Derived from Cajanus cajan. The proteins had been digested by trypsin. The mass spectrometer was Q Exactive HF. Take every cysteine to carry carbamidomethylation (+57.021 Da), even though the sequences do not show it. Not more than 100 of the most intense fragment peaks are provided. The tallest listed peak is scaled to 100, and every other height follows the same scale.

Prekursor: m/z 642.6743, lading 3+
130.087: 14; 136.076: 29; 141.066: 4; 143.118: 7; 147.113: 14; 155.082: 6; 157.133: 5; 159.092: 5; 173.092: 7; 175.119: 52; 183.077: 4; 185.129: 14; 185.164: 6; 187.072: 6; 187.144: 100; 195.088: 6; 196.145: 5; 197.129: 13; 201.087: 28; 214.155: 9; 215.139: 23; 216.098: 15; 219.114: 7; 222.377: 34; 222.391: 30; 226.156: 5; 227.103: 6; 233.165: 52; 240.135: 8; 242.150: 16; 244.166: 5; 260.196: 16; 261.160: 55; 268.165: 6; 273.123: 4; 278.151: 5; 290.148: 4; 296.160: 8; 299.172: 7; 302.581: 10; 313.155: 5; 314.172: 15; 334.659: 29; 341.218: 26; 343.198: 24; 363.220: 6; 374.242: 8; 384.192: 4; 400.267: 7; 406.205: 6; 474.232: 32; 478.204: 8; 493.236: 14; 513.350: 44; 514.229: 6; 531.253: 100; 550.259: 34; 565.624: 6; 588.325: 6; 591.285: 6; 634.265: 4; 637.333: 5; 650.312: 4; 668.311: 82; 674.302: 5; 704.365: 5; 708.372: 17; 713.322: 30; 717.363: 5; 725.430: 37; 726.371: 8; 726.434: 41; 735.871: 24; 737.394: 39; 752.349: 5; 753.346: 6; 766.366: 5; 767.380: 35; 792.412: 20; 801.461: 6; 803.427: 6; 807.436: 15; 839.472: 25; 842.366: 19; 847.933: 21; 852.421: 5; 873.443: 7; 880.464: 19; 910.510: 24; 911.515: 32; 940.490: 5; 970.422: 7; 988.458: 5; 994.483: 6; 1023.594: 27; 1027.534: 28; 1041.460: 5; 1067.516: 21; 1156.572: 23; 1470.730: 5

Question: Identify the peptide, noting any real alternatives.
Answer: TLQIGEKEFLVHGPSDR
Confidence in the match: 99%

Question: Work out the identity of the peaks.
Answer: y1 at 175.119; a2 at 187.144; b2-H2O at 197.129; b2 at 215.139; y2-NH3 at 273.123; y2 at 290.148; int QIG at 299.172; y6++ at 334.659; b3 at 343.198; y7++ at 384.192; y4 at 474.232; y5-NH3 at 514.229; y5 at 531.253; y6 at 668.311; y13++ at 735.871; y7 at 767.380; y14++ at 792.412; y15-NH3++ at 847.933; y8 at 880.464; y9 at 1027.534; y10 at 1156.572; y13 at 1470.730
Likely interfering peptide: EALLATNFSQDPHQDIK/3 at m/z 642.99, with y1 at 147.113; b2 at 201.087; y2 at 260.196; b3 at 314.172; y6 at 737.394; y7 at 852.421; y9 at 1067.516